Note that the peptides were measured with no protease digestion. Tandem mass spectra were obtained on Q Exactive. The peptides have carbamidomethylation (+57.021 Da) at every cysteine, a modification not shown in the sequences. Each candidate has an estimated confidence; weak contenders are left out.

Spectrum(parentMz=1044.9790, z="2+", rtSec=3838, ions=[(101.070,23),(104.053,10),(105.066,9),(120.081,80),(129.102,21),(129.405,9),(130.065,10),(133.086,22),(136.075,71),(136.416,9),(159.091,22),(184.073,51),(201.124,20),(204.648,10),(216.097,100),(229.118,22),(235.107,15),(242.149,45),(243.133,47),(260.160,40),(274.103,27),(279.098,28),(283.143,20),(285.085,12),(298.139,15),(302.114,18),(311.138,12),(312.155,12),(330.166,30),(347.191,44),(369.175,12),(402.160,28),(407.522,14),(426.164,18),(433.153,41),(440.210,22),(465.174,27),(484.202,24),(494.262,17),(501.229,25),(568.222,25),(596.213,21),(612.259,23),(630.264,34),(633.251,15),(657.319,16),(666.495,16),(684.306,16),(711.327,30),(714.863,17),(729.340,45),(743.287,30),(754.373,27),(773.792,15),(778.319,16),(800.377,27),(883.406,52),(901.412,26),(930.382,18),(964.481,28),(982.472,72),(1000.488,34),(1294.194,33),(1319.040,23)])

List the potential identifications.
EVSADQVATVMWDYFSQL
Chance of being right: 0.99

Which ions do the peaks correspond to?
260.160 y2 | 347.191 y3 | 494.262 y4 | 657.319 y5 | 229.118 b2 | 630.264 b6 | 729.340 b7 | 800.377 b8 | 901.412 b9 | 1000.488 b10 | 242.149 y2-18 | 243.133 y2-17 | 330.166 y3-17 | 298.139 b3-18 | 369.175 b4-18 | 484.202 b5-18 | 612.259 b6-18 | 711.327 b7-18 | 883.406 b9-18 | 982.472 b10-18 | 201.124 a2 | 216.097 int. SQ | 235.107 int. FS | 274.103 int. SAD | 279.098 int. DY | 283.143 int. YF-28 | 302.114 int. WD | 311.138 int. YF | 402.160 int. SADQ | 426.164 int. DYF | 433.153 int. MWD | 465.174 int. WDY | 596.213 int. MWDY | 101.070 immonium Q | 104.053 immonium M | 120.081 immonium F | 136.075 immonium Y | 159.091 immonium W

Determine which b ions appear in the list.
b2, b6, b7, b8, b9 and b10.

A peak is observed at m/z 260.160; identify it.
The identity of the m/z 260.160 peak is y2: the last 2 residues (QL), charge 1+.

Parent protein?
Apolipoprotein A-IV (APOA4, P06727), residues 21 to 38.

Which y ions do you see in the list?
y2, y3, y4 and y5.